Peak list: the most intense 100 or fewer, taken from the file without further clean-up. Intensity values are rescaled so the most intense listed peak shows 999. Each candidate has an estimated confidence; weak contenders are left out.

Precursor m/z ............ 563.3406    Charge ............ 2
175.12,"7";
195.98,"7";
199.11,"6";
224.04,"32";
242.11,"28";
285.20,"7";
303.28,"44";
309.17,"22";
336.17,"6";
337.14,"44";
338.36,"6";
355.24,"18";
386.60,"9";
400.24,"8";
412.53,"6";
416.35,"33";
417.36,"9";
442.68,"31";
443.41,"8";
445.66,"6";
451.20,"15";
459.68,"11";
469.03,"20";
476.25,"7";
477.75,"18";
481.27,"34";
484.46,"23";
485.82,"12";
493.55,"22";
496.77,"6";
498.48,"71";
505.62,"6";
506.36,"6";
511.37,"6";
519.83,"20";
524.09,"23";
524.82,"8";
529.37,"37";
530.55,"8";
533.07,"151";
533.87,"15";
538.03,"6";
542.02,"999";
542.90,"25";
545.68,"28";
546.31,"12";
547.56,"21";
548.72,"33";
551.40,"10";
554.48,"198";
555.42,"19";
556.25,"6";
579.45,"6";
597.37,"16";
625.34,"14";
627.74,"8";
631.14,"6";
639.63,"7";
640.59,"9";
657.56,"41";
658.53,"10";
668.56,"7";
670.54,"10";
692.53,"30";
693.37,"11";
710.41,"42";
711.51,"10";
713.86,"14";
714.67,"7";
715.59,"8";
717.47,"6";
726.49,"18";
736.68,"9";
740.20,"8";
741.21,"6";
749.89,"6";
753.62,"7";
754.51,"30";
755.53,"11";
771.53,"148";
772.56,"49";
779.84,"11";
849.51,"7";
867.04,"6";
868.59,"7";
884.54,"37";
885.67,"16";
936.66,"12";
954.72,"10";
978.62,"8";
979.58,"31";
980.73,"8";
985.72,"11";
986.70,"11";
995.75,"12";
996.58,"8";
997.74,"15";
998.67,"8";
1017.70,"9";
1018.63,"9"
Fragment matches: 303.28 = y2, 416.35 = y3, 529.37 = y4, 657.56 = y5, 771.53 = y6, 884.54 = y7, 493.55 = y8++, 242.11 = b2, 710.41 = b6, 979.58 = b8, 754.51 = y6-NH3, 224.04 = b2-H2O, 337.14 = b3-H2O, 692.53 = b6-H2O, 554.48 = precursor-H2O++, 417.36 = y3 isotope, 530.55 = y4 isotope, 658.53 = y5 isotope, 711.51 = b6 isotope, 755.53 = y6-NH3 isotope, 772.56 = y6 isotope, 885.67 = y7 isotope, 980.73 = b8 isotope
Potential peptides:
* [Carbamyl]-PTINQLIRK | likely

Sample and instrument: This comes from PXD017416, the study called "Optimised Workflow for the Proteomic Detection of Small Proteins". Organism of origin: Bacillus subtilis subsp. subtilis str. 168. Protein digestion was performed with trypsin. Fragmented by CID. Fragment tolerance: 0.5 m/z.